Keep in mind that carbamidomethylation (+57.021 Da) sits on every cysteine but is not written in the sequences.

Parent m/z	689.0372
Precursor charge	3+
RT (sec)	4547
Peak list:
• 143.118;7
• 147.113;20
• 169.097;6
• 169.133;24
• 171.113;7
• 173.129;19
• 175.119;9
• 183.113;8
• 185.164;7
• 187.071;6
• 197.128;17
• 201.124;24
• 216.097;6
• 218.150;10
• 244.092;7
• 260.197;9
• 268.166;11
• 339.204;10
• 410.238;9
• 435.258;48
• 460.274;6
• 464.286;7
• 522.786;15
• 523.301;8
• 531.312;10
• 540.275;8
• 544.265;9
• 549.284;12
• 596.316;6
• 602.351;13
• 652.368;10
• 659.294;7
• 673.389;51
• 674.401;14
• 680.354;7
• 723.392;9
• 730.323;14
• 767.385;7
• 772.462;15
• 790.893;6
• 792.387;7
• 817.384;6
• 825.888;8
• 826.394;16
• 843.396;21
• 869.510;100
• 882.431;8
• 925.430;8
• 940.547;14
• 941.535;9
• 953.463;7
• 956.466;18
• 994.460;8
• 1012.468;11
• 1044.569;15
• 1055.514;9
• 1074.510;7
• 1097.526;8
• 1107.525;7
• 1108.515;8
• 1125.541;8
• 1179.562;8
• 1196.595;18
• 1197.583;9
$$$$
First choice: VKNGPNEGESLAPVAAALEAK - 99%
PTMs: none | Chemical formula: C89H149N25O31 | Mass error: +2.2 ppm | Intensity explained: 59% | Bond coverage: 11 of 20 | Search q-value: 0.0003 | Measured neutral mass: 2064.090 Da | Residues the ladder does not order: V1-E9, L18-E19
What each peak is: int. VA-CO 143.118; y1 147.113; int. AP 169.097; int. PV-CO 169.133; int. VA 171.113; int. EG 187.071; int. PV 197.128; y2-NH3 201.124; int. NE-CO 216.097; y2 218.150; int. NE 244.092; int. APV 268.166; int. APVA 339.204; int. PVAAA 410.238; y9++ 435.258; y4 460.274; y5 531.312; y6 602.351; y7 673.389; y8 772.462; y9 869.510; b9 925.430; y10 940.547; b10-H2O 994.460; b10 1012.468; b11-NH3 1108.515; b11 1125.541; b12-NH3 1179.562; b12 1196.595

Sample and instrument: The proteins underwent trypsin digestion.